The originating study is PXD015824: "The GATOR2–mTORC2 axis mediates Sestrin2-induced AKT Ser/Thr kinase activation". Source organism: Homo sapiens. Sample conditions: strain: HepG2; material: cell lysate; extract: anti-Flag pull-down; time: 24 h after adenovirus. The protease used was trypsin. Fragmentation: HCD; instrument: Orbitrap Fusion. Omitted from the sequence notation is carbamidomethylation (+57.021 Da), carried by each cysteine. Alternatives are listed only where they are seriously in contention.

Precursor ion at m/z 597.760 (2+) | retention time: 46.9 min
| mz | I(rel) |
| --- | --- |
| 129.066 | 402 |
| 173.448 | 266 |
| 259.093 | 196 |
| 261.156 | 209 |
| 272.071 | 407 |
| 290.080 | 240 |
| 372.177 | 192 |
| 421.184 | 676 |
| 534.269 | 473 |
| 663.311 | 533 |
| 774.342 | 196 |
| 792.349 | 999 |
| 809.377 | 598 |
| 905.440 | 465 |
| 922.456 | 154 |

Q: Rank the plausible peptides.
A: ECIEELCNK [confident, 99%]

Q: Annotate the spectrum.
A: internal EE = 259.093, y2 = 261.156, b2-H2O = 272.071, b2 = 290.080, internal IEE = 372.177, y3 = 421.184, y4 = 534.269, y5 = 663.311, b6 = 774.342, y6 = 792.349, y7 = 905.440

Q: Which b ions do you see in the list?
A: b2 and b6.